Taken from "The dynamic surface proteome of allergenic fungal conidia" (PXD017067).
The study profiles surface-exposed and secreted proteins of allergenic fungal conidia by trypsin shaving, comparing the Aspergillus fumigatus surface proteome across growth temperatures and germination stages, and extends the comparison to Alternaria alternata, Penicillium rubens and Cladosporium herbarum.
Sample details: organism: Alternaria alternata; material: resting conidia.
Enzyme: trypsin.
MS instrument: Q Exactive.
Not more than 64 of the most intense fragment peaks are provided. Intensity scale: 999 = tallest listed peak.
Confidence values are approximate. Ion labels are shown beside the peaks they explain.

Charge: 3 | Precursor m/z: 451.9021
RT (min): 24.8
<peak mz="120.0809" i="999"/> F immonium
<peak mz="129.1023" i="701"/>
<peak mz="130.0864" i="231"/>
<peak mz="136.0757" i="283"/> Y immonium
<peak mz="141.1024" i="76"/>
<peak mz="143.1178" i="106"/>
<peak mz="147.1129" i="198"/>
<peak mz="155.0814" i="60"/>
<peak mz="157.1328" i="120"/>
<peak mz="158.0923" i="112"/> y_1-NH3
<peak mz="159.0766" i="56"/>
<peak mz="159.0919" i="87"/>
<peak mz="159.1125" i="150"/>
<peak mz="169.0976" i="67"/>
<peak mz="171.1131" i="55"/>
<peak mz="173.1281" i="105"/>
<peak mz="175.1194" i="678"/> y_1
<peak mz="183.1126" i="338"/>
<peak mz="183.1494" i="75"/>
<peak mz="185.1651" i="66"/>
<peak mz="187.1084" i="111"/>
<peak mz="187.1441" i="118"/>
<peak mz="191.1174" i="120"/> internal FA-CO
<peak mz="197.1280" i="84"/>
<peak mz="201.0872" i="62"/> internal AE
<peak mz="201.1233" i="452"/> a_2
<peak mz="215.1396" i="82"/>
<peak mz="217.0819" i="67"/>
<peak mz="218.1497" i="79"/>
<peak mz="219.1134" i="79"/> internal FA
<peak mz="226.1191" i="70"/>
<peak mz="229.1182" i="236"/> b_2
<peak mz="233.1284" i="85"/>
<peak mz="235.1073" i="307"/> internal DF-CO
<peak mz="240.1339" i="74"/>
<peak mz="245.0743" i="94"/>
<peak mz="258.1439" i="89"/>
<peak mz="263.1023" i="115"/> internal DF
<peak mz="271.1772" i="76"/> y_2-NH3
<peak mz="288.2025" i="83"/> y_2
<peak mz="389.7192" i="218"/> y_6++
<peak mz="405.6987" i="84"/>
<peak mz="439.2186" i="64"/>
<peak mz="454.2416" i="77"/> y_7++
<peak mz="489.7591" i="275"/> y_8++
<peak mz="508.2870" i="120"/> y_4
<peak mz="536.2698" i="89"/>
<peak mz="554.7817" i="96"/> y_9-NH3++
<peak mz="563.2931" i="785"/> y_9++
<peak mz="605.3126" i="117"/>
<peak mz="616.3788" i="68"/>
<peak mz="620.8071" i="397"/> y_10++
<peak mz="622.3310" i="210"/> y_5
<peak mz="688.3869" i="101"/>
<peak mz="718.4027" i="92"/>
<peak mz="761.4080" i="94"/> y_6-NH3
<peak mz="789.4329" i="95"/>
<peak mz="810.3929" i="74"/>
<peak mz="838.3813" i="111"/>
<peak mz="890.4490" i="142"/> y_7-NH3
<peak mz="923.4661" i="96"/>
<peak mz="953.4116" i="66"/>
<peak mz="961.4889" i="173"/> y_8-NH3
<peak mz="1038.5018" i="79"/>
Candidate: LDFAERNGYIR (99%)
Modifications: none | Chemical formula: C60H92N18O18 | Calculated mass: 1352.6837 Da | Explained intensity: 57% | Cleavages seen: 9 of 10 | Protein match: 60S ribosomal protein (AA0117_g4521, A0A177DHW8) | Residues whose order the peaks leave open: G8-Y9